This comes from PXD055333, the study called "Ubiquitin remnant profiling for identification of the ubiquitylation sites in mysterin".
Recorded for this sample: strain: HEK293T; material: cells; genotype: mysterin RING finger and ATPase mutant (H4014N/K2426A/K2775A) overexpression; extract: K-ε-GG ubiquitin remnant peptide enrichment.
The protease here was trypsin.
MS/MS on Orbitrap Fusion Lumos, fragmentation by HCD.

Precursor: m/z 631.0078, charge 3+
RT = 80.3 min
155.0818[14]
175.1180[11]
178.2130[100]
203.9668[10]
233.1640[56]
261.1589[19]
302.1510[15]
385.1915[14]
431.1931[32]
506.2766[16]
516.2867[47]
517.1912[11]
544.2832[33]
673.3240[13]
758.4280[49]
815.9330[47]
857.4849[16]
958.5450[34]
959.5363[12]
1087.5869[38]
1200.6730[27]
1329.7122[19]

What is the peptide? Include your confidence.
LFPGFEIETVK(gg)NNLR (confidence 99%)

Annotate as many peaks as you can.
a2 233.16
y5 758.43
y4 516.29
y13 2+ 815.93
y8 1087.59
y7 958.55
int. PGFE 431.19
y9 1200.67
b2 261.16
y10 1329.71
y6 857.48
int. FPG 302.15
int. PG 155.08
int. PGFEIE 673.32
y1 175.12

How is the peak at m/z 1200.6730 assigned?
The m/z 1200.6730 peak is y9, meaning the last 9 residues (IETVKNNLR), charge 1+.

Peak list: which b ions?
b2.